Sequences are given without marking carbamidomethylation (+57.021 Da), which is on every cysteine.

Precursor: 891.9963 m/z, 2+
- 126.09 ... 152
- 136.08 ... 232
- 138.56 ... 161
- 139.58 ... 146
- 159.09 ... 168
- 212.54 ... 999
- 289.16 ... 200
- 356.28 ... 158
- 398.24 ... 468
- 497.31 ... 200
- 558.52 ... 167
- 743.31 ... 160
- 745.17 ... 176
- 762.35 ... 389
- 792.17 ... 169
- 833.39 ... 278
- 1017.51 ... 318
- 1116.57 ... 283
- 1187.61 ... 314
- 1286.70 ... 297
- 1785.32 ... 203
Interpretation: VGLQVVAVK(prop)APGFGDNR
Assignment confidence: 0.90
Mods: propionylation on K9; Calculated mass: 1781.9788 Da; Precursor error: -0.4 ppm; Share of listed intensity explained: 49%; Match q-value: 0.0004; Source protein: 60 kDa heat shock protein, mitochondrial (Hspd1, P63038); Taxon: Mus musculus; Measured neutral mass: 1781.978 Da
Labelled peaks:
289.16	y(2)
762.35	y(7)
833.39	y(8)
1017.51	y(9)
1116.57	y(10)
1187.61	y(11)
1286.70	y(12)
398.24	b(4)
497.31	b(5)

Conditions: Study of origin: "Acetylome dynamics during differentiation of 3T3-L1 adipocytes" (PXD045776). Taxonomy: Mus musculus. The study follows how protein lysine acetylation changes during differentiation of mouse 3T3-L1 preadipocytes into mature adipocytes. Cells were sampled at the start of differentiation (day 0), an intermediate stage (day 5) and a terminal stage (day 10) in triplicate, and acetylated peptides were enriched and quantified label-free. Recorded for this sample: strain: 3T3-L1; material: differentiating adipocyte cells; extract: acetyl-lysine peptide immunoaffinity enrichment. Digestion enzyme: trypsin. What were the spectra measured on? Q Exactive HF.